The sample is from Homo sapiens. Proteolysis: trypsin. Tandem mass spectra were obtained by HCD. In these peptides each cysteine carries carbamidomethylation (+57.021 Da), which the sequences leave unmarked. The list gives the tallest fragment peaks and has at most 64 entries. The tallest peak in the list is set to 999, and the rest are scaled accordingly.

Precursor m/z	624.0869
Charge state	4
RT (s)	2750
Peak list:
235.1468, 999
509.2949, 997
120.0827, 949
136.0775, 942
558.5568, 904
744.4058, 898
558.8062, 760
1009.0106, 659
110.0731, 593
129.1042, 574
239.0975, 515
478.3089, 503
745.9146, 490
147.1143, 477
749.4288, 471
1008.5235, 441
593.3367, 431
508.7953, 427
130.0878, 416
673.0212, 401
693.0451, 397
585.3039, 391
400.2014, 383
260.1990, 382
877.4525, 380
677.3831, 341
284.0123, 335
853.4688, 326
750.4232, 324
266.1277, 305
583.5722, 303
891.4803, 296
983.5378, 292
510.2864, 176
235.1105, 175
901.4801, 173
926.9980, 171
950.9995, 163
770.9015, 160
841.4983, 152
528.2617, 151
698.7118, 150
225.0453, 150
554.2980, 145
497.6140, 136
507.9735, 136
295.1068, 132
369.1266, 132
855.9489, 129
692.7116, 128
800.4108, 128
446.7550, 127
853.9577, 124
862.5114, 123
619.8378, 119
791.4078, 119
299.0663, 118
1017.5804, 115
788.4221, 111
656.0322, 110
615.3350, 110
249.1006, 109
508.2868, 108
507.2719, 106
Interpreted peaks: a2 at 235.1468, y10-NH3^2 at 509.2949, immonium F at 120.0827, immonium Y at 136.0775, y19^4 at 558.5568, y19^3 at 744.4058, y19^4 13C at 558.8062, immonium H at 110.0731, y1-H2O at 129.1042, y4 at 478.3089, y13^2 at 745.9146, y1 at 147.1143, y7 at 749.4288, b17^2 at 1008.5235, y5 at 593.3367, y10-H2O^2 at 508.7953, y1-NH3 at 130.0878, b3 at 400.2014, y2 at 260.1990, y12^2 at 677.3831, y15^2 at 853.4688, int. HQ at 266.1277, y17^2 at 983.5378, int. FS at 235.1105, b15^2 at 901.4801, y16^2 at 926.9980, b16^2 at 950.9995, b4 at 528.2617, y18^3 at 698.7118, y13^3 at 497.6140, y8 at 862.5114, prec-NH3^4 at 619.8378, y10-NH3 at 1017.5804, b6 at 788.4221, y17^3 at 656.0322
Putative peptide: YVHQLFSQHYRATIGVDFALK (high)
Modified residues: none
Elemental formula: C117H173N31O30
Calculated monoisotopic mass: 2492.2965 Da
Explained intensity: 70%
Taxon: Homo sapiens
Residues whose order the peaks leave open: Y1-V2, S7-Q8, Y10-T13, F18-A19